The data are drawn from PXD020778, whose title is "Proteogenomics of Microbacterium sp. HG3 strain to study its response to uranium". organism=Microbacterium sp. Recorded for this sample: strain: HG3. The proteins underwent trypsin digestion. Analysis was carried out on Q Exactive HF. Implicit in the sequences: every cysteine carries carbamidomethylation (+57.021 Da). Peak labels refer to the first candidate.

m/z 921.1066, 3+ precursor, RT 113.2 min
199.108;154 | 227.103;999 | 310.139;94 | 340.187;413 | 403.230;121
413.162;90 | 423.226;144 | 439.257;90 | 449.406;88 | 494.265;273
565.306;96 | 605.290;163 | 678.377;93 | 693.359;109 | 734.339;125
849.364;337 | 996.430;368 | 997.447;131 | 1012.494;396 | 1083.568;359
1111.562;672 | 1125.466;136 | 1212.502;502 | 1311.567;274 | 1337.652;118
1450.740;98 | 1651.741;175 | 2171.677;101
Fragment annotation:
| m/z | ion |
|---|---|
| 199.11 | internal-PE-CO |
| 227.10 | internal-PE |
| 340.19 | b5++ |
| 403.23 | y3 |
| 439.26 | internal-VPEI |
| 605.29 | y5 |
| 734.34 | y6 |
| 849.36 | y7 |
| 996.43 | y8 |
| 1012.49 | b8 |
| 1083.57 | a9 |
| 1111.56 | b9 |
| 1125.47 | y9 |
| 1212.50 | y10 |
| 1311.57 | y11 |
| 1337.65 | b11 |
| 1450.74 | b12 |
Assignment: FREVFEGFVPEIVSEFDESDVER
Conf.: 0.99
Could also be: n/a
Mods: none
Mass error: +2.2 ppm
Explained intensity: 79%
Bond coverage: 12 of 22
Order not fixed by the main ion series: F1-F5, E6-F8, P10-E11, S19-D20, V21-R23